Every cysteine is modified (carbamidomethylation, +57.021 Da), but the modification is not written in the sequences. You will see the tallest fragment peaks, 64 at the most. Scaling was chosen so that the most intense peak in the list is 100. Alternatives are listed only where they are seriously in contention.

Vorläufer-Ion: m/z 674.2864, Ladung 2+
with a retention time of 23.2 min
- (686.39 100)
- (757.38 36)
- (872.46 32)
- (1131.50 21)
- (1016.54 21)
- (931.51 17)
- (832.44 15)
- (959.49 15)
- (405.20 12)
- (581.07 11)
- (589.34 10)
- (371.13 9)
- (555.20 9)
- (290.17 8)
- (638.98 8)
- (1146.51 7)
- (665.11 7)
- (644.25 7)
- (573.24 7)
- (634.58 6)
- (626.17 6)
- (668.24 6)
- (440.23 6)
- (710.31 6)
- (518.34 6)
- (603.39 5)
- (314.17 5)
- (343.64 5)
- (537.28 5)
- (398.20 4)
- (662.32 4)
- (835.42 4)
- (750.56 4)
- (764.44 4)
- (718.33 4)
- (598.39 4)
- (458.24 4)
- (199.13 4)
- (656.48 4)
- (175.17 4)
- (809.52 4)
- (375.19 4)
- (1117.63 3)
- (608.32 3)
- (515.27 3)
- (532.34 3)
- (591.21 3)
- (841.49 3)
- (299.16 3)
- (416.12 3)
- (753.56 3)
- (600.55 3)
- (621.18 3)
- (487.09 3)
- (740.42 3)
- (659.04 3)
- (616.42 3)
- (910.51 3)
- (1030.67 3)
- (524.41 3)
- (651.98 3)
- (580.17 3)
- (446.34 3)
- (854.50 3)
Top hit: ESDGSDAPAIDDR [very high]
Modifications: none
Precursor mass error: -0.3 ppm
Bond coverage: 11 of 12
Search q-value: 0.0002
Fragment annotation: 175.17 y1 | 199.13 b2-H2O | 290.17 y2 | 314.17 b3-H2O | 371.13 b4-H2O | 405.20 y3 | 458.24 b5-H2O | 518.34 y4 | 573.24 b6-H2O | 589.34 y5 | 591.21 b6 | 644.25 b7-H2O | 662.32 b7 | 686.39 y6 | 740.42 y7-NH3 | 757.38 y7 | 854.50 y8-H2O | 872.46 y8 | 959.49 y9 | 1016.54 y10 | 1131.50 y11

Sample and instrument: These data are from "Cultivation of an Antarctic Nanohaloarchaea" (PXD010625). The sample: run type: fraction series; organism: Candidatus Nanohaloarchaeum antarcticus with Halorubrum lacusprofundi (enrichment co-culture); material: cells (whole cell protein extract); extract: SDS-PAGE gel slice, in-gel trypsin digest; fraction: gel slice 52-95 kDa. Enzymatic digestion was performed using trypsin. MS instrument: Orbitrap Fusion Lumos. Fragment tolerance: 0.5 m/z.